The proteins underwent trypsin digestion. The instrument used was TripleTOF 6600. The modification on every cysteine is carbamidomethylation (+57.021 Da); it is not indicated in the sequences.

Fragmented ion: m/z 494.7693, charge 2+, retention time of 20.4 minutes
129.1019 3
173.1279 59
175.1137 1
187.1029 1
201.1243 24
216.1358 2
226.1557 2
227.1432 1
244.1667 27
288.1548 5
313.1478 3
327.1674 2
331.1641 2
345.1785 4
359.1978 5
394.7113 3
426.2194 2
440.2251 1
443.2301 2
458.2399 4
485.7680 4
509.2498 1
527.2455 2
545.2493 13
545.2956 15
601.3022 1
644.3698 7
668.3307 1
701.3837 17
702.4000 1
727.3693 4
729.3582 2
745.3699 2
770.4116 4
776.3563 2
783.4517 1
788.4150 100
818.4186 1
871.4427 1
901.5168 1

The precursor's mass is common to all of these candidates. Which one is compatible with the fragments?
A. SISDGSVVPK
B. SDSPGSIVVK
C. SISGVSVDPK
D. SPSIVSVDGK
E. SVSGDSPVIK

SISGVSVDPK, choice C.

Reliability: near certain, 99%
Fragment assignments:
  788.4150 y(8)
  173.1279 a(2)
  244.1667 y(2)
  201.1243 b(2)
  701.3837 y(7)
  545.2956 y(5)
  644.3698 y(6)
  288.1548 b(3)
  359.1978 y(3)
  345.1785 b(4)
  485.7680 precursor-H2O^2+
  770.4116 y(8)-H2O
  727.3693 b(8)-H2O
  129.1019 y(1)-H2O
  394.7113 y(8)^2+
  226.1557 y(2)-H2O
  327.1674 b(4)-H2O
  331.1641 int SGVS
  745.3699 b(8)
  227.1432 y(2)-NH3
  901.5168 y(9)